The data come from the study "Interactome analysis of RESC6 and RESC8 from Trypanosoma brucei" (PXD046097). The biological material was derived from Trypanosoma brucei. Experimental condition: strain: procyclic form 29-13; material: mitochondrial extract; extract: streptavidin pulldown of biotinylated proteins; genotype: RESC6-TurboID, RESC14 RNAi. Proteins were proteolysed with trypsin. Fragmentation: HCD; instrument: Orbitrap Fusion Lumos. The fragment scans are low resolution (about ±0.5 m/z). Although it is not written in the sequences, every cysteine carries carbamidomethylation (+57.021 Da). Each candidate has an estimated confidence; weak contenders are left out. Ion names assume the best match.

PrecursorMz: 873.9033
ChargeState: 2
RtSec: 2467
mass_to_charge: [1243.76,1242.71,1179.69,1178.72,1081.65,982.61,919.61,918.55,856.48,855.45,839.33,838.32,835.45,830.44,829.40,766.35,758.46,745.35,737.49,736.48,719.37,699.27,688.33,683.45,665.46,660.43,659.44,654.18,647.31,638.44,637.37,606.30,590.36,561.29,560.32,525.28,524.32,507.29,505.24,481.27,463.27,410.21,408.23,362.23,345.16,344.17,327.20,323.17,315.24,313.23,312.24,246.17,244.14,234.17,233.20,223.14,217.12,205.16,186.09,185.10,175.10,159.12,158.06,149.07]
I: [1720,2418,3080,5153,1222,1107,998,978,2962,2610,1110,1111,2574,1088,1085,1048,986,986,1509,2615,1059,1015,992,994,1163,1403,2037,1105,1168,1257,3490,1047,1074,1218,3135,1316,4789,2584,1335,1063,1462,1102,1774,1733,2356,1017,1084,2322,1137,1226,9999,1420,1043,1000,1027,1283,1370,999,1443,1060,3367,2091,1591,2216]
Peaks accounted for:
y1 +R	175.10
y2 +H	312.24
y4 +PD	524.32
y5 +L	637.37
y6 +V	736.48
y7 +V	835.45
y8 +M[+15.9949]	982.61
y10 +PY	1242.71
b2 +TD	217.12
b3 +Q	345.16
b4 +C	505.24
y3-NH3	410.21
y4-NH3	507.29
b3-H2O	327.20
y4 13C	525.28
y5 13C	638.44
y6 13C	737.49
y10 13C	1243.76
Proposed sequence: TDQCPYM[+15.9949]VVLPDHR
Confidence in the match: almost certain
Alternatives: none found
PTMs: oxidation on M7
Chemical formula: C74H115N21O24S2
Calculated mass: 1745.7865 Da
Intensity explained: 40%
Bond coverage: 10 of 13
Source protein: Uncharacterized protein (Tb09.160.0760, Q38FW3)
Organism: Trypanosoma brucei